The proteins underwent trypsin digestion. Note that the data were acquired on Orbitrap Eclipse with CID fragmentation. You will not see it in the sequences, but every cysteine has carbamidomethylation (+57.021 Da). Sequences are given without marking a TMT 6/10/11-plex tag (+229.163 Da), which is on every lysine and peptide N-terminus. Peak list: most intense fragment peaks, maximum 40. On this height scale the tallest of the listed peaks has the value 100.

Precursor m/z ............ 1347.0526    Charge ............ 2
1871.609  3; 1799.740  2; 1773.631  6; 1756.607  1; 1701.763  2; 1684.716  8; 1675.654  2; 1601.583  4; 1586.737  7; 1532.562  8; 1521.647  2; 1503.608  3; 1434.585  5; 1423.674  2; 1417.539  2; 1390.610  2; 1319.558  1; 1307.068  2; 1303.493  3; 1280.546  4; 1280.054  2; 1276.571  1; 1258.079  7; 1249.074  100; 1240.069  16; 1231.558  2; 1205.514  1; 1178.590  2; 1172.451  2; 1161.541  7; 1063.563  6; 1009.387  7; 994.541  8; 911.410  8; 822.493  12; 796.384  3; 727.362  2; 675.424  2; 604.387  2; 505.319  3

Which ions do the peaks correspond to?
505.319 -> y2, 604.387 -> y3, 675.424 -> y4, 822.493 -> y5, 994.541 -> y7, 1161.541 -> y8, 1276.571 -> y9, 1390.610 -> y10, 1521.647 -> y11, 1684.716 -> y12, 1799.740 -> y13, 727.362 -> b4, 1009.387 -> b6, 1172.451 -> b7, 1303.493 -> b8, 1417.539 -> b9, 1532.562 -> b10, 1871.609 -> b13, 1063.563 -> y8-H3PO4, 1178.590 -> y9-H3PO4, 1423.674 -> y11-H3PO4, 1586.737 -> y12-H3PO4, 1701.763 -> y13-H3PO4, 796.384 -> b5-H3PO4, 911.410 -> b6-H3PO4, 1205.514 -> b8-H3PO4, 1319.558 -> b9-H3PO4, 1434.585 -> b10-H3PO4, 1601.583 -> b11-H3PO4, 1773.631 -> b13-H3PO4

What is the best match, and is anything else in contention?
- YGYNS(ph)DYMNDS(ph)GDFAVEK: 99%

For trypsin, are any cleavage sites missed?
None.